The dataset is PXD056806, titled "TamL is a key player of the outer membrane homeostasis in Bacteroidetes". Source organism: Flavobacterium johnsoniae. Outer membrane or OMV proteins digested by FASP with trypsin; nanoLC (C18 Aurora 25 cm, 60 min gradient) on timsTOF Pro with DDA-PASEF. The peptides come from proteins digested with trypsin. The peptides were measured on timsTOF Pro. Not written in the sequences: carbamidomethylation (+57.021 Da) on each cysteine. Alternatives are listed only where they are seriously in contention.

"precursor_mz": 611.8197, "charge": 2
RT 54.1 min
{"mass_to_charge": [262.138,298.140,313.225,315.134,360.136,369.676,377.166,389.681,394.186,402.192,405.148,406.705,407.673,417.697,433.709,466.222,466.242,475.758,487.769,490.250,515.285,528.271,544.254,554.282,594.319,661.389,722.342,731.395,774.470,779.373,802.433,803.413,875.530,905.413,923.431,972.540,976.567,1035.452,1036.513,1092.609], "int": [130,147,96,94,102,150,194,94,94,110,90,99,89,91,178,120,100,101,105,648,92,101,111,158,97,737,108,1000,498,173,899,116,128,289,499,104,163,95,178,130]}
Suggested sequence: MDTTISNSILK [high]
Modifications: none; Mass error: -2.2 ppm; Backbone bonds with an ion: 4 of 10; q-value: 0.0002; From protein: Galactose mutarotase (SAMN05444388_104141, A0A1M5ME32); Residues: 1-11; Neutral mass: 1221.625 Da; Residues whose order the peaks leave open: M1-D2, S6-K11
Annotated peaks: 661.389 -> y6; 774.470 -> y7; 875.530 -> y8; 976.567 -> y9; 544.254 -> b5-H2O